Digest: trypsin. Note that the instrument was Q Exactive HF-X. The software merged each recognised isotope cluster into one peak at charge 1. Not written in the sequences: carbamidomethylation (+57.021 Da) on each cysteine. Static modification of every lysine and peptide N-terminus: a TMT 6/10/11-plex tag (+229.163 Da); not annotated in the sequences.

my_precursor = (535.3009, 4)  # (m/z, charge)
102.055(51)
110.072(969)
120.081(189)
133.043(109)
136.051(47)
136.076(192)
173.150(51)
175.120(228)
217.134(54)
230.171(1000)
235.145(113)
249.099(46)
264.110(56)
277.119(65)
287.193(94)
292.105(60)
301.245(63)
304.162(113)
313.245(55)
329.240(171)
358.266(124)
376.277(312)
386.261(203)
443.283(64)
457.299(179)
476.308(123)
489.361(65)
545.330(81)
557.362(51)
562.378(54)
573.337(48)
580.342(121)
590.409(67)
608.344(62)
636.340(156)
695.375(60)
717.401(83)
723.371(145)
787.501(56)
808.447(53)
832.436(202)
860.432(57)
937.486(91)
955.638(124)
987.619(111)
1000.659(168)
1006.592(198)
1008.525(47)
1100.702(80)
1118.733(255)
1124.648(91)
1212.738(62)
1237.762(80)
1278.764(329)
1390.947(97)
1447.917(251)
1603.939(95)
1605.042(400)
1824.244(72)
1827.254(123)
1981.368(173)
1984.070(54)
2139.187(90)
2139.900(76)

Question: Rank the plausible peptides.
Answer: VFCSHCGNKTLK, 0.99

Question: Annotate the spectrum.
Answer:
110.072: immonium H
120.081: immonium F
133.043: immonium C(cam)
230.171: intact tag
287.193: y3-NH3 2+
301.245: a1
329.240: b1
358.266: y1-H2O
376.277: y1
476.308: b2
489.361: y2
590.409: y3
608.344: a3
636.340: b3
695.375: a4
723.371: b4
832.436: a5
860.432: b5
1118.733: y6
1278.764: y7